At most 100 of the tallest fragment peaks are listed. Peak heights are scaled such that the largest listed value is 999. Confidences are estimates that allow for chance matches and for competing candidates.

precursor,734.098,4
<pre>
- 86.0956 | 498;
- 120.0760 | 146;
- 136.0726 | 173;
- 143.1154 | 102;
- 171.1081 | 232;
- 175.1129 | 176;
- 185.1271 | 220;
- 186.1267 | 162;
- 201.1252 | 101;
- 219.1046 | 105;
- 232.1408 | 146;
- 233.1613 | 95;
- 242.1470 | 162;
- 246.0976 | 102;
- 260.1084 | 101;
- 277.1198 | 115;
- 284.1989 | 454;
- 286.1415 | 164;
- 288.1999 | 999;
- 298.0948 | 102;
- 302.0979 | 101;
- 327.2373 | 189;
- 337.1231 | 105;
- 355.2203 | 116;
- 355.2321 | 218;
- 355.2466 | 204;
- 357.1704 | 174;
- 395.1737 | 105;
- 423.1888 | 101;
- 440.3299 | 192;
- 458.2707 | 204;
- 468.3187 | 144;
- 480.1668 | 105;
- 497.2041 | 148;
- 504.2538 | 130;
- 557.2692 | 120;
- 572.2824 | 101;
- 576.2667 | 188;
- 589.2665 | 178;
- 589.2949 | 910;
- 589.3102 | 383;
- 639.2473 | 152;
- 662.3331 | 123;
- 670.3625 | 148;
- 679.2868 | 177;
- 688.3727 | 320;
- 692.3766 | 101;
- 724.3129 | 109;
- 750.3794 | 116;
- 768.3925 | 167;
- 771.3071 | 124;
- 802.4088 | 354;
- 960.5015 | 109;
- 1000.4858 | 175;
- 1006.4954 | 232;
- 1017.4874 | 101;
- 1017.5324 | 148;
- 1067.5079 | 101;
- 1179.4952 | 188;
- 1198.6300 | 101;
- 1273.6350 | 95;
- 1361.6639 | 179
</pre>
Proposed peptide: GLLALGDYMNVQC(cam)HAC(cam)IGGTNVGEDIR, probability 0.90
Chemical formula: C122H197N37O41S3
Theoretical neutral mass: 2932.3630 Da
Explained intensity: 46%
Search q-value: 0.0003
Protein: Eukaryotic initiation factor 4A-III (EIF4A3, P38919)
Residues: 125-151
Species: Homo sapiens
Measured neutral mass: 2932.363 Da
Stretches of unproven order: G1-L3, G6-H14, A15-I17, G18-T20, G23-D25, I26-R27
Peak labels: 86.10 Imm-L/I | 143.12 a2 | 185.13 int LA | 284.20 b3 | 286.14 y5-H2O²⁺ | 288.20 y2 | 298.09 int C(cam)H | 302.10 int GED | 327.24 a4 | 355.23 b4 | 468.32 b5 | 589.29 y5 | 670.36 y6-H2O | 688.37 y6 | 802.41 y7 | 1000.49 y10-NH3 | 1017.49 y10 | 1361.66 y13

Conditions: The origin of the sample is Homo sapiens. Shotgun proteome profiling of a human induced pluripotent stem cell line using a long monolithic silica C18 column without prefractionation. Replicate injections were measured to build a protein database; no experimental comparison is designed. Conditions of this sample: material: induced pluripotent stem cells; strain: 32R1-P32. enzyme=trypsin. Tandem mass spectra were obtained on TripleTOF 5600.